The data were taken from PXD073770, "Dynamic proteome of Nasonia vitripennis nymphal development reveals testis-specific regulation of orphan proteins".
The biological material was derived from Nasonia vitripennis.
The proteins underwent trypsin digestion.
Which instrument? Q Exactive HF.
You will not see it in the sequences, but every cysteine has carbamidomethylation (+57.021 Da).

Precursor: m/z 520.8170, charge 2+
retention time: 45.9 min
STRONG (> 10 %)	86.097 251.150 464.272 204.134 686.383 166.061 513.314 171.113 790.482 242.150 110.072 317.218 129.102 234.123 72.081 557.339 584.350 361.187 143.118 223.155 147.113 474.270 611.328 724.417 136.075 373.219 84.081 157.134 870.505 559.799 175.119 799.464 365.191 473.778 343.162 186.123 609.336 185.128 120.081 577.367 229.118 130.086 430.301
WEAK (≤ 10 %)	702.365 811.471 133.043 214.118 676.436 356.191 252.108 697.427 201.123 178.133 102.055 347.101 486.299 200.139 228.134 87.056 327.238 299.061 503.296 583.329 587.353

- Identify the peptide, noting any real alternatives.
  LHNVFIIGK
Confidence: firm

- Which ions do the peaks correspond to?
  {"86.097": "Imm-L/I", "251.150": "b2", "464.272": "y8^2", "204.134": "y2", "790.482": "y7", "110.072": "Imm-H", "317.218": "y3", "129.102": "y1-H2O", "72.081": "Imm-V", "361.187": "int NVF", "223.155": "a2", "147.113": "y1", "474.270": "int NVFI", "611.328": "b5", "724.417": "b6", "84.081": "Imm-K-NH3", "365.191": "b3", "186.123": "y2-H2O", "120.081": "Imm-F", "577.367": "y5", "130.086": "y1-NH3", "430.301": "y4", "214.118": "int NV", "676.436": "y6", "252.108": "int HN", "87.056": "Imm-N"}
Likely also present: VAAIEALPTR/2 at m/z 520.81, with b2 171.113, y1 175.119, b3 242.150, y3 373.219, y4 486.299, y5 557.339, y6 686.383, y7 799.464, y8 870.505